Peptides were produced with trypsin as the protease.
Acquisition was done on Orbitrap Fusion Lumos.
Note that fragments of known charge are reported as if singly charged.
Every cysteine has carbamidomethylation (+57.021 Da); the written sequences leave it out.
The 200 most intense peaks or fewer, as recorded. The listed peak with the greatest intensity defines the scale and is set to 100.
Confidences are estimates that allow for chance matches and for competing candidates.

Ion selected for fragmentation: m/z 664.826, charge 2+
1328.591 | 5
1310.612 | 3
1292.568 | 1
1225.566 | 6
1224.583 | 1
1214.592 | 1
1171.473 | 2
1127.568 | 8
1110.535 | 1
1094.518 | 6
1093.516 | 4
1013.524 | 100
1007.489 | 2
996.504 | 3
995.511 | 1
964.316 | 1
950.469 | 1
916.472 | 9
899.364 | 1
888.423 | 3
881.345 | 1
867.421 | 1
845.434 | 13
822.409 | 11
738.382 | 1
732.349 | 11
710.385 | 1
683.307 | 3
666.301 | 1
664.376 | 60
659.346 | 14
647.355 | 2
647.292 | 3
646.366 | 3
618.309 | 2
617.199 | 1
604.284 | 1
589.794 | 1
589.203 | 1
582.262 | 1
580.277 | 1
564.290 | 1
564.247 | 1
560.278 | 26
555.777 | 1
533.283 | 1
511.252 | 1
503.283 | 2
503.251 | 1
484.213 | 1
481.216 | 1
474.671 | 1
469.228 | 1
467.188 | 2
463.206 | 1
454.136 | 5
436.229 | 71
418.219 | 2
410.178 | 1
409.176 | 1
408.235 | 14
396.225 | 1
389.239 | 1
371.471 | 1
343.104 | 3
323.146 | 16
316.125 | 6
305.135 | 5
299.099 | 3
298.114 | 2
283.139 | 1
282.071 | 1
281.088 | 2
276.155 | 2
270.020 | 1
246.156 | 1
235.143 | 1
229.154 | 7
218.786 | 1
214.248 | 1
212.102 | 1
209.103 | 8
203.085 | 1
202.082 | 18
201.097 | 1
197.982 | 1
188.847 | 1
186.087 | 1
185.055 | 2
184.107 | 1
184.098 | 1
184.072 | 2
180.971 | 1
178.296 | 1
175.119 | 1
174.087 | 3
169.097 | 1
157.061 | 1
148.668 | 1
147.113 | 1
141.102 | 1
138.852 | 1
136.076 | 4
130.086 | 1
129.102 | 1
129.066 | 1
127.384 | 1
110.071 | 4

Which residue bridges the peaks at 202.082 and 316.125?
Gap of 114.043 observed, consistent with residue mass 114.043 for asparagine (N).

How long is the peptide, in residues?
The peptide has 12 residues.

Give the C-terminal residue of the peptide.
It is lysine (K).

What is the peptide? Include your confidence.
NSNPALNDNLEK [0.99]

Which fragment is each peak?
129.102 -> y_1-H2O; 130.086 -> y_1-NH3; 141.102 -> PA-CO internal; 147.113 -> y_1; 169.097 -> PA internal; 174.087 -> a_2; 184.072 -> b_2-H2O; 184.107 -> NP-CO internal; 185.055 -> b_2-NH3; 202.082 -> b_2; 203.085 -> b_2 iso1; 212.102 -> NP internal; 276.155 -> y_2; 283.139 -> NPA internal; 298.114 -> b_3-H2O; 299.099 -> b_3-NH3; 316.125 -> b_3; 389.239 -> y_3; 396.225 -> NPAL internal; 467.188 -> b_5-NH3; 484.213 -> b_5; 503.283 -> y_4; 511.252 -> PALND internal; 555.777 -> y_10-NH3++; 564.290 -> y_10++; 580.277 -> b_6-NH3; 618.309 -> y_5; 732.349 -> y_6; 845.434 -> y_7; 916.472 -> y_8; 995.511 -> y_9-H2O; 996.504 -> y_9-NH3; 1013.524 -> y_9; 1110.535 -> y_10-NH3; 1127.568 -> y_10; 1214.592 -> y_11

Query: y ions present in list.
y1, y2, y3, y4, y5, y6, y7, y8, y9, y10 and y11.